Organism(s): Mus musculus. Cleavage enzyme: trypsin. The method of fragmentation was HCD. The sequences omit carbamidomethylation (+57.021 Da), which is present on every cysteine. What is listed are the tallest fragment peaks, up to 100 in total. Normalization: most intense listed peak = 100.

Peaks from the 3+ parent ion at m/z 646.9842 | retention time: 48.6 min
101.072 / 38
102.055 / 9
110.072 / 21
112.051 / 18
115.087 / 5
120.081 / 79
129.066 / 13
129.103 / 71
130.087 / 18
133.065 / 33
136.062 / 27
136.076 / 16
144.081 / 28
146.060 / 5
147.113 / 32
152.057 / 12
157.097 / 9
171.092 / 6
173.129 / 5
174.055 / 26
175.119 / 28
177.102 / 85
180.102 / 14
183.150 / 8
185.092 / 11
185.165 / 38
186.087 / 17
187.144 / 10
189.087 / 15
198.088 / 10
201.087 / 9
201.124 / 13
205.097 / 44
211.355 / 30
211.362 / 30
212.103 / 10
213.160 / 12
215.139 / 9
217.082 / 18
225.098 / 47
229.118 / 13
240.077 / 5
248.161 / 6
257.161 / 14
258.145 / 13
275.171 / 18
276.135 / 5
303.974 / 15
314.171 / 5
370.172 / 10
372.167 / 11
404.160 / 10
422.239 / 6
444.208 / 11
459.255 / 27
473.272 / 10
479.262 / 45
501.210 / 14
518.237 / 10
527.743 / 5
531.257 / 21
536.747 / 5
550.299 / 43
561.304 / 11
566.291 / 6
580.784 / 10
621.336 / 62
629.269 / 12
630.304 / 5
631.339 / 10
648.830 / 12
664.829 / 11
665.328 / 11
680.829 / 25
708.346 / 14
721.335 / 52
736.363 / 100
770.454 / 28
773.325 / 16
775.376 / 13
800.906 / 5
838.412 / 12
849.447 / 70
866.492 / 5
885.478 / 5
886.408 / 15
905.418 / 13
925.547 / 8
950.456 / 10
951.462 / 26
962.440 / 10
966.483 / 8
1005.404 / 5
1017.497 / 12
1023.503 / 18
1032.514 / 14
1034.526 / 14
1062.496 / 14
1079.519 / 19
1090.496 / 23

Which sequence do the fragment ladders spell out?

The precursor's neutral mass is 1937.931 Da, given m/z 646.9842 and charge 3+.

y ions: C-terminus first, starting mass water plus a proton (19.018):
y1 147.113: +128.095 = K
y2 275.171: +128.058 = Q
y3 422.239: +147.068 = F
y4 479.262: +57.023 = G
y5 550.299: +71.037 = A
y6 621.336: +71.037 = A
y7 736.363: +115.027 = D
y8 849.447: +113.084 = L/I
y10 1034.526: +185.079 = a gap that could be A + N, or G + Q
Subtract the last y ion from the whole peptide (MH+): 904.41 = an unread stretch

The b-ion series, read from the N-terminus, with a start of 1.007 (one proton):
b2 205.097: +204.090 = a gap that could be F + G
b ion 561.304: +356.207 = an unread stretch
b ion 721.335: +160.031 = C(+57.02)
b ion 905.418: +184.083 = a gap that could be P + S
b ion 962.440: +57.022 = G
b ion 1090.496: +128.056 = Q

That gives <204.090><356.207>C<184.083>GQLDAAGFQK; these steps do not settle the rest. Leu and Ile weigh the same, so both are written L.

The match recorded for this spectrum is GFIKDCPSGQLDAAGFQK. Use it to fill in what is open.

204.090: GF, 204.090 by calculation
356.207: IKD, 356.206 by calculation
184.083: PS, 184.085 by calculation
Peptide mass: 1937.931 Da (calculated).

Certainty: 0.99
Peak assignments:
101.072  immonium Q
120.081  immonium F
129.066  internal AG
129.103  y1-H2O
130.087  y1-NH3
147.113  y1
157.097  internal PS-CO
177.102  a2
185.092  internal PS
186.087  internal GQ
201.124  internal LD-CO
205.097  b2
229.118  internal LD
257.161  y2-H2O
258.145  y2-NH3
275.171  y2
276.135  internal FQ
370.172  internal PSGQ
404.160  internal KDC
422.239  y3
444.208  b8-H2O²⁺
479.262  y4
501.210  internal KDCP
536.747  b10-H2O²⁺
550.299  y5
561.304  b5
621.336  y6
721.335  b6
736.363  y7
849.447  y8
905.418  b8
962.440  b9
1017.497  y10-NH3
1034.526  y10
1090.496  b10